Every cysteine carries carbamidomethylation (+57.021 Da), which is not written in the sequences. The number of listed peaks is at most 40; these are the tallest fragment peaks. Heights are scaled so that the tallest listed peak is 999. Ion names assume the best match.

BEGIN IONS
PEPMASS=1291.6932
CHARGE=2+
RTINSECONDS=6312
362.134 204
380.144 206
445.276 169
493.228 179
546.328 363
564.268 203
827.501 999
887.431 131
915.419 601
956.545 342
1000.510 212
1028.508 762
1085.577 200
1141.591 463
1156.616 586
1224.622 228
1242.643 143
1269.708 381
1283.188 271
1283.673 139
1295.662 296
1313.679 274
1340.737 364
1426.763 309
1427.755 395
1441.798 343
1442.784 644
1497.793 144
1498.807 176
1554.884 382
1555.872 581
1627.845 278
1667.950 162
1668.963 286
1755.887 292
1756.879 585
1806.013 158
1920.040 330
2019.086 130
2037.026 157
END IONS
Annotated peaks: y4 = 445.276, y5 +T = 546.328, y8 +PAI = 827.501, y9 +E = 956.545, y10 +E = 1085.577, y11 +A = 1156.616, y12 +L = 1269.708, y13 +A = 1340.737, y14 +T = 1441.798, y15 +I = 1554.884, y16 +L = 1667.950, y18 +DH = 1920.040, y19 +V = 2019.086, b3 +DTY = 380.144, b4 +I = 493.228, b5 +A = 564.268, b8 +VDH = 915.419, b9 +L = 1028.508, b10 +I = 1141.591, b11 +T = 1242.643, b12 +A = 1313.679, b13 +L = 1426.763, b14 +A = 1497.793, b16 +EE = 1755.887, b19 +PAI = 2037.026, b3-H2O = 362.134, b11-H2O = 1224.622, b12-H2O = 1295.662, a8 = 887.431, a9 = 1000.510, prec-NH3 2+ = 1283.188, b13 13C = 1427.755, b14 13C = 1498.807, y16 13C = 1668.963, b16 13C = 1756.879
Possible peptides:
- DTYIAVDHLITALAEEPAITNALK (near certain)
Mods: none; Chemical formula: C116H188N28O38; Calculated mass: 2581.3639 Da; Error: +3.1 ppm; Source protein: Clp R domain-containing protein (SMACR_08097, A0A8S8ZQW4); Protein positions: 119-142; Neutral mass: 2581.372 Da; Residues whose order the peaks leave open: D1-Y3, D7-H8, P17-I19, N21-K24

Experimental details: The biological source of the sample is Sordaria macrospora. The sample: strain: R19027 (wild type); genotype: wild type; genome: PRJNA391581; material: mycelium; time: 7 days; medium: BMM liquid medium; method: trypsin digestion, pH 8. Digestion was done with trypsin.